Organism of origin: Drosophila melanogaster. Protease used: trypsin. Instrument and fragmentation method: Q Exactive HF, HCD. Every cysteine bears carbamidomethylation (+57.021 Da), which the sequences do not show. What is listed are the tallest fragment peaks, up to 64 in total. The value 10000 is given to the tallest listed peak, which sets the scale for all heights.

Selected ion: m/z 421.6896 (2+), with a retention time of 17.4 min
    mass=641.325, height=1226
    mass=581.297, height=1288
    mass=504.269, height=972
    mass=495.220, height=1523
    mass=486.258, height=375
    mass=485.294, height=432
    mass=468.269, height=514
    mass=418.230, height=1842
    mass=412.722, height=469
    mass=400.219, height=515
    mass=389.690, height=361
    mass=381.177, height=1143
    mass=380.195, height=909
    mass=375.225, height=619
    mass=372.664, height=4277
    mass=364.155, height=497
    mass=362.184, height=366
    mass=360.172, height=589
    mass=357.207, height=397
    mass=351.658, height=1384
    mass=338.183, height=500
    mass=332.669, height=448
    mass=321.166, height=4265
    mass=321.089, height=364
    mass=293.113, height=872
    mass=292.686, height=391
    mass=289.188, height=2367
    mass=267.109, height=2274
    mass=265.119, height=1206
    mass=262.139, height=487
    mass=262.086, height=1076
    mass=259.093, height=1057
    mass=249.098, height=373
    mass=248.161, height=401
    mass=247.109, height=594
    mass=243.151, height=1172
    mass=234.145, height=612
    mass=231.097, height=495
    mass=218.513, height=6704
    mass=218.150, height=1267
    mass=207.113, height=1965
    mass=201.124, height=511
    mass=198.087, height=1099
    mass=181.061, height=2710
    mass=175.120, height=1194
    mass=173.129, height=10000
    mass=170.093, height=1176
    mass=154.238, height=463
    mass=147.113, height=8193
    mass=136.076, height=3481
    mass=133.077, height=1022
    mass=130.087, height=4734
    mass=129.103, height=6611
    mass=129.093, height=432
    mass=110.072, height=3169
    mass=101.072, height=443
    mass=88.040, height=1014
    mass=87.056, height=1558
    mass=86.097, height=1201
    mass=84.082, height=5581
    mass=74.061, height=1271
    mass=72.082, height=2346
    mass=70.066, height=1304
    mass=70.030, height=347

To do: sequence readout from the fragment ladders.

The neutral mass of the precursor (m/z 421.6896, 2+) is 841.365 Da.

y ladder (C-terminus first), start = water + proton (19.018):
y1 147.113: +128.095 = K
y2 218.150: +71.037 = A
y3 289.188: +71.038 = A
y4 418.230: +129.042 = E
y5 581.297: +163.067 = Y
Taking the last y ion from MH+ leaves 261.07 = a gap that could be C(+57.02) + T, or M(+15.99) + N

Partial sequence: {261.07}YEAAK.

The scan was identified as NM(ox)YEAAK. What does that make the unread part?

Gap 261.07 -> NM(ox) (261.078)
Total: 841.364 Da calculated, 841.365 Da from the precursor.

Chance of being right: 99%
Interpreted peaks:
y1	147.113
y1-18	129.103
Imm-K-17	84.082
y1-17	130.087
Imm-Y	136.076
y3	289.188
y4	418.230
a1	87.056
y5	581.297
y2	218.150
b2-64	198.087
b2	262.086
y4-18	400.219
y2-17	201.124
prec-64^2	389.690
Probable second peptide in the scan: TVHELDK (2+), giving y2 262.139, b3 338.183, y3 375.225, y4 504.269, y5 641.325